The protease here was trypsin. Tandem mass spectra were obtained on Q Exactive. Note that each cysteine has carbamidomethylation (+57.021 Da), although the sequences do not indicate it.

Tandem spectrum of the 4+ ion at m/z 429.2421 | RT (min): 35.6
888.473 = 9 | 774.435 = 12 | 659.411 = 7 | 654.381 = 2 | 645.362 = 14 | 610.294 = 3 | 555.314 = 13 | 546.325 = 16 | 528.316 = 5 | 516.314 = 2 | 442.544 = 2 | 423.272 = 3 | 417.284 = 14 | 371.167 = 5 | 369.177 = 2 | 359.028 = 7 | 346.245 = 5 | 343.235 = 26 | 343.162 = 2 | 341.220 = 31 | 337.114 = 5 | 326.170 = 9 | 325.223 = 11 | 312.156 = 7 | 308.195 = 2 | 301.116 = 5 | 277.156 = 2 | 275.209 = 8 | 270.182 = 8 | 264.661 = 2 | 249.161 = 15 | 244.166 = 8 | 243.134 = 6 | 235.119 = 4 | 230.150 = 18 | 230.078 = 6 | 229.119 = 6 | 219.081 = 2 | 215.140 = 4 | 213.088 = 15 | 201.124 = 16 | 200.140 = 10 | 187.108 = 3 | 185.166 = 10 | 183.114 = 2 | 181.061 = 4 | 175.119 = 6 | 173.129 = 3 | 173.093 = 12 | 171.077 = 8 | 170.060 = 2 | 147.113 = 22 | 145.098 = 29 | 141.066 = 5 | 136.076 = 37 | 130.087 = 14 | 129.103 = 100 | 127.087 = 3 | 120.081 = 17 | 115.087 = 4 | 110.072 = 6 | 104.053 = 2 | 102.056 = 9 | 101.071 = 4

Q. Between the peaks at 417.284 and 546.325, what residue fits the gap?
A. Gap of 129.041 observed, consistent with residue mass 129.043 for glutamate (E).

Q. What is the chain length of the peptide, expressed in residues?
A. 16 residues.

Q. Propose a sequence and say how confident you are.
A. TKLPDVTANDLEAAKK
Match confidence: 99%

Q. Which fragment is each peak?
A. y1 = 147.113, y2 = 275.209, y3 = 346.245, y4 = 417.284, y5 = 546.325, y6 = 659.411, y7 = 774.435, y8 = 888.473, b2 = 230.150, b3 = 343.235, b5 = 555.314, b6 = 654.381, y1-H2O = 129.103, y1-NH3 = 130.087, y5-H2O = 528.316, y5-H2O²⁺ = 264.661, b3-H2O = 325.223, int(AND) = 301.116, int(PDV) = 312.156, int(LPD) = 326.170, int(NDL) = 343.162, Imm-E = 102.056

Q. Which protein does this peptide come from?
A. Large ribosomal subunit protein uL11 (rplK, A0A0B7GUF1, Treponema phagedenis), residues 113 to 128.

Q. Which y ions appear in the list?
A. y1, y2, y3, y4, y5, y6, y7 and y8.

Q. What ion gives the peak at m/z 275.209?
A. That peak, m/z 275.209, is y2: the last 2 residues (KK), charge 1+.